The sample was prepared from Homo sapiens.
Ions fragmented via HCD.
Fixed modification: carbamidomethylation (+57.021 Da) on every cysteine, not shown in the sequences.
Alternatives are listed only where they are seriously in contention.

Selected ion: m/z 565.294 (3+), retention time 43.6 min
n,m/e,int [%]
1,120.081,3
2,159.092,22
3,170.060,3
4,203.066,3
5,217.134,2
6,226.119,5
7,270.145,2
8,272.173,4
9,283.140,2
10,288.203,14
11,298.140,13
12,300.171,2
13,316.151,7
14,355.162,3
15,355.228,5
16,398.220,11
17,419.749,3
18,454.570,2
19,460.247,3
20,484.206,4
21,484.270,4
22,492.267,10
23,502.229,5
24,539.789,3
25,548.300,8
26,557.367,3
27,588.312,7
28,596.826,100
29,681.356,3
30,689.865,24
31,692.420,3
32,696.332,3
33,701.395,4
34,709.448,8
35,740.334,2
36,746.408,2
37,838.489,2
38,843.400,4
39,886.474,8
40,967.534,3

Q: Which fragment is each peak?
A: 272.173: y2, 709.448: y6, 355.228: y6²⁺, 838.489: y7, 419.749: y7²⁺, 967.534: y8, 484.270: y8²⁺, 548.300: y9²⁺, 596.826: y10²⁺, 689.865: y11²⁺, 460.247: y11³⁺, 746.408: y12²⁺, 203.066: b2, 316.151: b3, 502.229: b4, 692.420: y6-NH3, 539.789: y9-NH3²⁺, 588.312: y10-NH3²⁺, 681.356: y11-NH3²⁺, 298.140: b3-H2O, 226.119: int PQ, 300.171: int IW, 355.162: int PQE, 484.206: int PQEE, 159.092: immonium W

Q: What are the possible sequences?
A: DSIWPQEEPAIRPR
Posterior probability: 99%